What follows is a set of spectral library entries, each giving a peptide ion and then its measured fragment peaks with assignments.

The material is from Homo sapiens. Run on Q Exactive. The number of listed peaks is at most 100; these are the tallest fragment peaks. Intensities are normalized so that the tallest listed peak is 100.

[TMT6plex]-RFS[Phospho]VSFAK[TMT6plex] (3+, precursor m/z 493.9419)
100.5310	1	?
103.0549	2	?
104.6562	1	?
110.0718	5	?
112.0874	1	immonium R-NH3
113.1080	2	?
115.0872	2	?
120.0811	100	immonium F
124.0760	8	?
132.7416	1	?
141.1023	17	?
155.1182	3	?
159.1253	2	?
169.0973	2	?
173.1498	2	?
175.1567	2	?
176.1597	2	?
188.1602	5	?
189.1023	4	?
191.1181	2	?
193.6396	7	b1^2
207.1131	17	int SF-CO
218.1501	2	?
219.1464	1	?
222.1575	4	?
229.1673	1	?
230.1704	53	whole tag
235.1073	4	int SF
247.1967	2	?
248.1807	5	?
253.1760	5	?
260.8676	1	?
271.4782	1	?
276.1799	2	?
284.1252	2	?
287.6885	1	?
301.6848	17	b3-H3PO4^2
313.2448	1	?
328.7077	2	?
337.2215	7	?
344.2488	9	?
369.2454	2	?
375.2727	2	?
376.2760	59	y1
380.7369	2	?
386.2324	1	?
386.2710	10	b1
394.7348	1	b5-H3PO4^2
408.8419	1	?
446.3108	4	?
447.3131	75	y2
461.2881	1	p-H3PO4^3
473.3284	5	?
488.3194	2	?
516.3135	6	b2-NH3
533.3401	6	b2
561.3379	1	?
585.3367	16	?
588.3298	2	?
594.3824	31	y3
602.3607	5	b3-H3PO4
603.3455	2	?
612.8579	1	?
613.3633	2	?
614.3658	2	?
656.4094	2	?
663.4022	4	y4-H2O
681.4147	21	y4
684.4033	7	?
691.3912	1	?
696.2720	2	?
753.4255	4	?
770.4406	1	?
771.4362	5	?
780.4807	7	y5
789.4672	2	?
849.5024	2	y6-H3PO4
1024.5831	1	?
1290.0707	1	?
1488.3988	1	?
Assignment confidence: firm, 99%

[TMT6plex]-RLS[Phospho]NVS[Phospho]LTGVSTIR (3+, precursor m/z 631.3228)
101.0714	12	?
102.0553	16	?
104.0533	10	?
110.0716	75	?
112.0872	9	immonium R-NH3
115.0868	13	?
116.0709	11	?
120.0809	44	?
136.0757	34	?
141.0661	6	?
141.1021	8	?
153.0657	6	?
155.0814	12	?
155.1179	8	?
156.1134	7	?
157.0974	7	?
158.0925	16	y1-NH3
159.0768	7	?
167.0815	13	?
169.0606	7	?
169.0972	10	?
169.1337	11	?
171.0764	10	?
171.1128	7	?
173.1286	9	?
173.1494	6	?
175.1189	96	y1
176.1598	7	?
181.0970	8	?
183.1491	8	?
185.0923	9	?
187.1441	8	?
188.1591	7	?
193.6393	27	b1^2
195.0766	7	?
197.1285	6	?
199.0718	7	?
199.1075	6	?
201.1233	11	?
215.1388	6	?
227.1031	6	?
230.1702	96	whole tag
236.1839	11	?
237.1677	9	?
247.1969	6	?
248.1807	55	?
250.1811	6	b2^2
271.1764	10	y2-NH3
284.0876	6	?
284.6919	43	b3-H3PO4^2
288.2030	11	y2
292.1915	7	?
293.2055	6	?
301.2070	8	?
303.1775	7	?
327.7158	24	?
333.2005	6	?
341.7134	43	b4-H3PO4^2
343.2542	6	?
344.2490	6	?
358.2283	11	?
368.2468	6	?
376.2756	100	?
377.2500	58	?
386.2520	13	?
389.2509	8	y3
391.2482	7	b5-H3PO4^2
417.2457	6	?
425.7585	31	?
426.2332	21	?
433.2968	7	?
434.7628	7	?
447.3145	7	?
451.2765	9	?
459.7892	13	?
463.3079	22	?
468.3029	10	?
473.3287	35	?
474.7474	7	b6-H3PO4^2
476.2833	22	y4
482.2955	7	?
489.3593	10	?
498.2888	9	?
505.3181	7	?
523.8202	6	?
531.3260	13	?
560.0037	14	?
560.3348	21	?
566.0071	70	?
568.3744	8	b3-H3PO4
572.0112	23	?
572.3458	27	?
575.3517	8	y5
604.3124	8	?
611.3722	15	?
665.3940	9	?
733.4205	49	y7
846.5050	14	y8
897.5157	6	?
915.5251	29	y9-H3PO4
Assignment confidence: firm, 99%

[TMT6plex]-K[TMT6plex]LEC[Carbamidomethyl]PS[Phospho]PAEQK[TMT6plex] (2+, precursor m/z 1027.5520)
100.0975	1	?
100.1035	1	?
101.1005	1	?
110.0715	2	?
112.0874	2	?
114.3041	1	?
115.0870	2	?
116.0709	2	?
121.0287	2	?
135.0434	1	?
138.0549	45	?
140.0821	2	?
144.0655	2	?
147.1617	1	?
156.1232	2	?
158.0924	2	?
158.1363	1	?
166.2984	1	?
168.0652	13	?
173.1496	9	?
175.1189	18	?
175.1562	6	?
176.1595	10	?
186.0763	7	?
186.1526	5	?
186.6642	1	?
188.1593	5	?
194.5851	1	?
204.0866	18	?
207.0581	31	?
207.0717	8	?
207.0808	7	?
207.0900	7	?
207.0986	8	?
207.1069	6	?
207.1150	4	?
229.1670	3	?
230.1700	100	whole tag
247.1969	2	?
248.1808	9	?
254.1612	3	?
270.7597	1	?
272.1715	44	?
272.1874	2	?
274.0920	7	?
306.8096	1	?
313.2430	5	?
361.8164	1	?
366.1395	5	?
376.2756	26	y1
386.2241	2	?
406.4553	2	?
487.3083	6	y2-NH3
504.3328	22	y2
510.2029	1	?
541.2949	2	?
558.3087	2	?
559.3123	2	?
559.4339	7	a1
581.2854	2	?
586.4241	2	?
587.4276	32	b1
615.3661	3	y3-H2O
633.3773	9	y3
672.5169	2	a2
700.5153	7	b2
704.4138	2	y4
743.5593	1	?
776.5639	2	?
801.4680	48	y5
801.5522	5	a3
829.5541	18	b3
898.4815	9	?
898.5776	12	?
961.5857	3	a4
967.5412	11	y7-H3PO4
972.5831	1	?
978.5646	5	p-H3PO4^2
979.0681	7	p-H3PO4^2 13C
989.5905	10	b4
1081.5801	6	?
1127.5719	3	y8-H3PO4
1154.6624	2	?
1155.6584	24	b6-H3PO4
1173.6764	1	?
1174.6714	2	?
1179.5693	2	?
1256.6110	2	y9-H3PO4
1257.6156	2	y9-H3PO4 13C
1369.7031	2	y10-H3PO4
1452.7896	3	b9-H3PO4
1580.8296	2	?
1598.8756	2	?
1797.9658	2	?
1798.9928	3	?
1800.9998	5	?
Assignment confidence: firm, 99%